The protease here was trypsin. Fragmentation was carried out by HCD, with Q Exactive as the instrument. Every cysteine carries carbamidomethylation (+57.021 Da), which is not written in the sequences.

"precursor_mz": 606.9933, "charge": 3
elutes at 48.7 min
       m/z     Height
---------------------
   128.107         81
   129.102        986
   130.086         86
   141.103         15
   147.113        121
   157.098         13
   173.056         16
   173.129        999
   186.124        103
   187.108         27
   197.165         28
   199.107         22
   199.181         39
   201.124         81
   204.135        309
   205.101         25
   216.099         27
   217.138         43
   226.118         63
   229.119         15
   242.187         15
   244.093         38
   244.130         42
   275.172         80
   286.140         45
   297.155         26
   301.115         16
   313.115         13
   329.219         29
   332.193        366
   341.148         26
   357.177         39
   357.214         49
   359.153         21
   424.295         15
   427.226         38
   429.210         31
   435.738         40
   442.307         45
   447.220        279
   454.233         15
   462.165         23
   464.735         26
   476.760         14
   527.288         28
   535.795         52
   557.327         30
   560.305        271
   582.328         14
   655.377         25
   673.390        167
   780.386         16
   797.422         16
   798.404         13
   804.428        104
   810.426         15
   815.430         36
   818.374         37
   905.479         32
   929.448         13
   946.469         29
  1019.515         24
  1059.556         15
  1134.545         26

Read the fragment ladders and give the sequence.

The neutral mass of the precursor (m/z 606.9933, 3+) is 1817.958 Da.

y ladder, starting at 19.018 for water plus a proton, read from the C-terminus:
y1 147.113: +128.095 = K
y2 204.135: +57.022 = G
y3 275.172: +71.037 = A
y4 332.193: +57.021 = G
y5 447.220: +115.027 = D
y6 560.305: +113.085 = L/I
y7 673.390: +113.085 = L/I
y8 804.428: +131.038 = M
y9 905.479: +101.051 = T
y10 1019.515: +114.036 = N
y11 1134.545: +115.030 = D
The last y ion falls 684.42 short of MH+, which corresponds to a stretch of undetermined residues

Starting from a proton (1.007), the b series reads from the N-terminus:
b2 201.124: +200.117 = a gap that may be L/I + S, or T + V (this step gives no order)
b3 329.219: +128.095 = K
b4 442.307: +113.088 = L/I
b5 557.327: +115.020 = D

Joining the ladders at b 557.327 and y 1134.545: 128.10 = K

These steps get as far as <200.117>KLDKDNTMLLDGAGK, leaving the gaps open. L is written for L/I.

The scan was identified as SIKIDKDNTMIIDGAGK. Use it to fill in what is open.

Gap 200.117 -> SI (200.116)
Whole peptide: calculated 1817.956 Da, measured 1817.958.

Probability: 0.99
Peak annotations:
173.13 a2
129.10 y1-H2O
332.19 y4
204.14 y2
447.22 y5
560.31 y6
673.39 y7
147.11 y1
804.43 y8
186.12 y2-H2O
130.09 y1-NH3
201.12 b2
275.17 y3
357.21 internal KID
286.14 internal IDG
442.31 b4
244.13 internal DK
357.18 internal IDGA
244.09 internal DGA
905.48 y9
429.21 y5-H2O
557.33 b5
329.22 b3
216.10 internal NT
187.11 y2-NH3
1134.55 y11
655.38 y7-H2O
1019.52 y10
462.17 internal DNTM
301.12 internal DGAG
173.06 internal DG
229.12 internal ID
242.19 internal IK
424.30 b4-H2O